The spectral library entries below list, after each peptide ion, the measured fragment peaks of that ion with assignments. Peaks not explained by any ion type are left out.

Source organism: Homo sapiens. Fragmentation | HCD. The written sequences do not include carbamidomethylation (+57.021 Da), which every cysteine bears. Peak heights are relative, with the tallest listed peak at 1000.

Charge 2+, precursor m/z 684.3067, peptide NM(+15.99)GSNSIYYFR
1106.524, 1000 <y9>;
648.313, 769 <y4>;
262.085, 550 <b2>;
485.250, 391 <y3>;
175.119, 347 <y1>;
962.470, 333 <y7>;
848.429, 325 <y6>;
1049.502, 290 <y8>;
322.187, 276 <y2>;
761.396, 257 <y5>;
198.087, 244 <b2-CH4SO>;
245.058, 138 <b2-NH3>;
120.081, 127 <Imm-F>;
136.075, 119 <Imm-Y>;
305.159, 95 <y2-NH3>;
255.108, 89 <b3-CH4SO>;
1089.506, 79 <y9-NH3>;
205.063, 72 <int(M(+15.99)G)>;
1088.512, 68 <y9-H2O>;
319.105, 62 <b3>;
302.080, 62 <b3-NH3>;
1032.485, 58 <y8-NH3>;
945.443, 51 <y7-NH3>;
406.137, 50 <b4>;
468.222, 48 <y3-NH3>;
158.092, 44 <y1-NH3>;
631.284, 37 <y4-NH3>;
388.127, 34 <b4-H2O>;
202.082, 31 <int(SN)>
How sure: very high, 99%

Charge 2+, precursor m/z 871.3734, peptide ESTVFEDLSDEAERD
1325.547, 1000 <y11>;
300.118, 828 <b3-H2O>;
934.409, 619 <y8>;
1049.436, 604 <y9>;
1178.477, 568 <y10>;
821.325, 565 <y7>;
619.266, 435 <y5>;
120.081, 433 <Imm-F>;
399.186, 297 <b4-H2O>;
217.081, 269 <b2>;
318.129, 237 <b3>;
490.224, 214 <y4>;
199.071, 212 <b2-H2O>;
173.128, 207 <int(TV-CO)>;
277.118, 205 <int(FE)>;
290.145, 182 <y2>;
201.123, 174 <int(TV)>;
734.290, 167 <y6>;
392.144, 163 <int(FED)>;
1160.469, 141 <y10-H2O>;
189.087, 135 <a2>;
102.055, 134 <a1>;
1424.623, 123 <y12>;
245.076, 103 <int(ED)>;
249.122, 96 <int(FE-CO)>;
183.112, 78 <int(TV-H2O)>;
419.190, 74 <y3>;
229.117, 68 <int(DL)>;
601.255, 66 <y5-H2O>;
273.119, 59 <y2-NH3>
How sure: very high, 99%

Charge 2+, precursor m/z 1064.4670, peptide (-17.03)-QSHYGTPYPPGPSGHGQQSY
639.256, 1000 <b6-H2O>;
336.132, 997 <b3>;
1211.553, 881 <y12>;
499.196, 628 <b4>;
657.267, 528 <b6>;
471.202, 483 <a4>;
556.219, 448 <b5>;
889.390, 346 <a8>;
110.072, 318 <Imm-H>;
917.384, 318 <b8>;
308.137, 253 <a3>;
1017.441, 224 <y10>;
1194.540, 145 <y12-H2O iso1>;
899.371, 140 <b8-H2O>;
318.121, 133 <b3-H2O>;
1115.498, 130 <y11 iso1>;
1193.540, 130 <y12-H2O>;
1114.503, 125 <y11>;
629.269, 123 <a6>;
736.310, 118 <b7-H2O>;
960.422, 106 <y9>;
776.338, 92 <y7>;
719.310, 52 <y6>;
136.076, 51 <Imm-Y>;
436.195, 43 <int(PSGHG)>;
1000.436, 42 <y19-NH3²⁺>;
379.166, 39 <y3-H2O>;
261.123, 34 <int(PY)>;
301.129, 34 <int(HY)>;
533.249, 34 <int(PGPSGH)>;
233.131, 25 <int(PY-CO)>;
273.137, 22 <int(HY-CO)>;
195.089, 21 <int(GH)>;
186.089, 19 <int(GQ)>
How sure: very high, 99%

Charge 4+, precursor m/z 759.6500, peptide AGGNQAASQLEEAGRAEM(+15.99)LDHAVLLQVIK
129.102, 1000 <y1-H2O>;
846.451, 860 <y23³⁺>;
870.130, 723 <y24³⁺>;
822.771, 611 <y22³⁺>;
147.113, 603 <y1>;
300.129, 497 <b4>;
411.161, 440 <b5-NH3>;
130.086, 378 <y1-NH3>;
260.196, 353 <y2>;
129.066, 352 <b2>;
110.071, 339 <Imm-H>;
283.103, 330 <b4-NH3>;
510.831, 292 <y9²⁺>;
1069.559, 286 <y19²⁺>;
812.566, 282 <y7>;
244.165, 272 <y4²⁺>;
229.093, 263 <int(GGN)>;
883.588, 247 <y8>;
713.488, 242 <y6>;
482.197, 227 <b6-NH3>;
428.187, 221 <b5>;
751.077, 192 <y20³⁺>;
186.087, 182 <b3>
How sure: high, 90%

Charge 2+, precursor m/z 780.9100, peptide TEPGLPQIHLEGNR
1063.566, 1000 <y9>;
665.866, 857 <y12²⁺>;
532.287, 720 <y9²⁺>;
155.082, 415 <int(PG)>;
268.166, 303 <int(PGL)>;
725.371, 265 <y6>;
175.119, 233 <y1>;
771.901, 213 <precursor-H2O²⁺>;
203.103, 185 <a2>;
231.098, 166 <b2>;
1330.733, 153 <y12>;
226.119, 152 <int(PQ)>;
346.185, 137 <y3>;
838.453, 131 <y7>;
588.312, 111 <y5>;
475.227, 100 <y4>;
588.828, 89 <y10²⁺>;
492.294, 71 <int(QIHL)>;
339.202, 70 <int(LPQ)>;
1233.668, 65 <y11>;
385.173, 62 <b4>;
498.255, 60 <b5>;
966.516, 58 <y8>;
1046.545, 58 <y9-NH3>;
606.362, 45 <int(PGLPQI)>
How sure: very high, 99%